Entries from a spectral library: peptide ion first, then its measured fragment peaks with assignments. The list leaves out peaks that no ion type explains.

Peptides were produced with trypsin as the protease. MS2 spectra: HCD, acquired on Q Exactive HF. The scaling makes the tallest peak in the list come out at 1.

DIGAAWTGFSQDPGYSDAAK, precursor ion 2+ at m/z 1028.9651
120.081 | 0.04 Imm-F
129.102 | 0.07 y1-H2O+
130.087 | 0.04 y1-NH3+
136.077 | 0.03 Imm-Y
147.113 | 0.06 y1+
155.082 | 0.03 internal-PG
159.092 | 0.13 Imm-W
200.102 | 0.05 internal-GAA
201.123 | 0.13 a2+
218.151 | 0.05 y2+
229.118 | 0.08 b2+
242.151 | 0.03 internal-IGA
258.124 | 0.04 internal-AW
286.140 | 0.23 b3+
288.137 | 0.04 internal-WT
289.187 | 0.05 y3+
313.189 | 0.04 internal-IGAA
357.178 | 0.18 b4+
386.185 | 0.03 internal-GAAW
400.220 | 0.08 a5+
404.218 | 0.04 y4+
410.206 | 0.03 b5-H2O+
428.213 | 0.22 b5+
491.247 | 0.12 y5+
520.206 | 0.07 internal-PGYSD
586.297 | 0.06 a6+
614.294 | 0.10 b6+
654.316 | 0.03 y6+
697.341 | 0.03 b7-H2O+
711.343 | 0.04 y7+
715.343 | 0.06 b7+
790.377 | 0.06 y8-H2O+
806.362 | 0.03 y15-H2O++
808.384 | 1.00 y8+
923.412 | 0.15 y9+
1051.488 | 0.05 y10+
1138.502 | 0.20 y11+
1285.568 | 0.08 y12+
1342.594 | 0.27 y13+
1443.638 | 0.26 y14+
1629.731 | 0.09 y15+
Assignment confidence: 99%

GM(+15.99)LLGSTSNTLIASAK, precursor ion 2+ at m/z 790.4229
129.102 | 0.12 y1-H2O+
130.086 | 0.05 y1-NH3+
141.066 | 0.03 b2-CH4SO+
147.113 | 0.09 y1+
199.180 | 0.09 internal-LL-CO
201.124 | 0.04 y2-NH3+
205.064 | 1.00 b2+
215.140 | 0.03 internal-TL
218.150 | 0.06 y2+
227.176 | 0.05 internal-LL
254.151 | 0.06 b3-CH4SO+
261.127 | 0.03 internal-M(+15.99)L
290.153 | 0.09 a3+
305.181 | 0.10 y3+
318.148 | 0.79 b3+
358.208 | 0.03 y4-H2O+
376.219 | 0.23 y4+
403.238 | 0.09 a4+
424.257 | 0.03 b5-CH4SO+
431.233 | 0.05 b4+
489.304 | 0.14 y5+
511.288 | 0.03 b6-CH4SO+
602.391 | 0.05 y6+
703.438 | 0.05 y7+
817.481 | 0.06 y8+
887.484 | 0.03 y9-NH3+
904.510 | 0.17 y9+
1092.588 | 0.15 y11+
1131.604 | 0.09 y12-H2O+
1149.611 | 0.75 y12+
1262.697 | 0.22 y13+
Assignment confidence: 99%

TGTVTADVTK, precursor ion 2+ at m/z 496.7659
129.102 | 0.56 y1-H2O+
130.086 | 0.35 y1-NH3+
131.082 | 0.14 a2+
147.113 | 0.46 y1+
159.077 | 0.31 b2+
242.113 | 0.24 b3-H2O+
248.161 | 0.22 y2+
260.125 | 0.17 b3+
288.119 | 0.20 internal-TAD
341.181 | 0.11 b4-H2O+
347.230 | 0.17 y3+
359.187 | 0.09 b4+
408.727 | 0.20 y8-H2O++
437.237 | 0.19 y9-H2O++
462.263 | 0.08 y4+
533.293 | 0.17 y5+
634.340 | 1.00 y6+
733.407 | 0.24 y7+
834.458 | 0.18 y8+
891.485 | 0.08 y9+
Assignment confidence: 99%

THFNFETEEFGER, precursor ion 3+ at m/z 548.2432
120.081 | 1.00 Imm-F
175.119 | 0.65 y1+
239.115 | 0.31 b2+
361.184 | 0.32 y3+
386.181 | 0.15 b3+
500.225 | 0.21 b4+
508.252 | 0.49 y4+
619.288 | 0.16 y5-H2O+
637.295 | 0.44 y5+
647.295 | 0.28 b5+
776.331 | 0.13 b6+
867.386 | 0.31 y7+
Assignment confidence: 99%

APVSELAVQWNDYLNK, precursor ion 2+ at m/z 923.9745
129.102 | 0.59 y1-H2O+
130.086 | 0.25 y1-NH3+
136.076 | 0.40 Imm-Y
141.102 | 0.56 a2+
147.113 | 0.34 y1+
159.092 | 0.23 Imm-W
169.097 | 1.00 b2+
169.134 | 0.46 internal-PV-CO
197.129 | 0.37 internal-PV
228.135 | 0.24 internal-VQ
261.156 | 0.58 y2+
266.151 | 0.19 internal-PVS-H2O
268.165 | 0.40 b3+
284.160 | 0.29 internal-PVS
330.169 | 0.18 internal-SEL
355.198 | 0.28 b4+
374.241 | 0.24 y3+
401.204 | 0.19 internal-SELA
413.202 | 0.40 internal-PVSE
456.248 | 0.15 a5+
466.231 | 0.27 b5-H2O+
484.236 | 0.37 b5+
526.288 | 0.30 internal-PVSEL
537.304 | 0.31 y4+
569.327 | 0.35 a6+
597.327 | 0.54 b6+
650.345 | 0.17 b7-H2O+
652.335 | 0.29 y5+
668.363 | 0.45 b7+
766.378 | 0.37 y6+
895.487 | 0.19 b9+
952.460 | 0.67 y7+
1063.485 | 0.47 y8-NH3+
1080.518 | 0.61 y8+
1179.583 | 0.64 y9+
1250.616 | 0.84 y10+
1363.708 | 0.43 y11+
1579.779 | 0.48 y13+
Assignment confidence: 99%

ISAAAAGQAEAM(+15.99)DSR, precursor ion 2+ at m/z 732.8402
143.082 | 0.15 internal-AA
159.077 | 0.08 internal-SA
173.128 | 0.10 a2+
175.119 | 0.16 y1+
183.113 | 0.30 b2-H2O+
201.124 | 0.16 b2+
212.103 | 0.08 internal-SAA-H2O
214.119 | 0.23 internal-AAA
230.113 | 0.40 internal-SAA
254.150 | 0.54 b3-H2O+
262.151 | 0.57 y2+
272.160 | 0.28 b3+
285.155 | 0.08 internal-AAAA
301.150 | 0.59 internal-SAAA
315.201 | 0.08 a4+
325.185 | 0.08 b4-H2O+
343.197 | 0.18 b4+
377.179 | 0.09 y3+
386.240 | 0.09 a5+
396.224 | 0.08 b5-H2O+
414.235 | 0.16 b5+
467.260 | 0.07 b6-H2O+
485.273 | 0.08 b6+
524.216 | 0.06 y4+
531.253 | 0.10 y5-CH4SO+
595.250 | 0.25 y5+
660.293 | 0.11 y6-CH4SO+
724.290 | 0.28 y6+
795.331 | 0.43 y7+
859.387 | 0.12 y8-CH4SO+
906.358 | 0.07 y8-NH3+
916.412 | 0.75 y9-CH4SO+
923.393 | 0.17 y8+
963.386 | 0.08 y9-NH3+
980.410 | 1.00 y9+
987.450 | 0.57 y10-CH4SO+
1051.448 | 0.61 y10+
1058.486 | 0.36 y11-CH4SO+
1122.486 | 0.38 y11+
1129.524 | 0.08 y12-CH4SO+
1193.515 | 0.10 y12+
Assignment confidence: 99%